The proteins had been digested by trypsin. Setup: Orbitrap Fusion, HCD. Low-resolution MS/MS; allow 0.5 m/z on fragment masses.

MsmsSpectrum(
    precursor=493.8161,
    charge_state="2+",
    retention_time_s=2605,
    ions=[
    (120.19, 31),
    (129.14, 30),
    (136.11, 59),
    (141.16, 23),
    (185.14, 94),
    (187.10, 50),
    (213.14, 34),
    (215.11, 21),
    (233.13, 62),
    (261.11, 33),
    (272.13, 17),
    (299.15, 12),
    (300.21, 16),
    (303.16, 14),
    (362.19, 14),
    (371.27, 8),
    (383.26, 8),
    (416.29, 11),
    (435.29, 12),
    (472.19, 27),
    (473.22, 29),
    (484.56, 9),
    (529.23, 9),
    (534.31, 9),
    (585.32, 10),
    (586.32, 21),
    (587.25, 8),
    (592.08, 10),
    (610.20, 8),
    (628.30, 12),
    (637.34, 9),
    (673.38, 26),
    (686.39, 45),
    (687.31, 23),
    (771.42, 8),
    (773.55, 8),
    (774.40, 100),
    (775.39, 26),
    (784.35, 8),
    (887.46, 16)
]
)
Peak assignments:
774.40 y8
185.14 a2
213.14 b2
129.14 y1-18
473.22 y5
673.38 y7
775.39 y8 13C
586.32 y6
887.46 y9
303.16 y3
416.29 y4
484.56 parent-18^2
383.26 b4-18
587.25 y6 13C
Suggested sequence: VLTSLGLGVK (99%)
Elemental formula: C45H83N11O13
Calculated mass: 985.6172 Da
Precursor mass error: +0.5 ppm
Cleavages seen: 7 of 9
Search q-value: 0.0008
Measured neutral mass: 985.618 Da
Order not shown by the fragments: G8-K10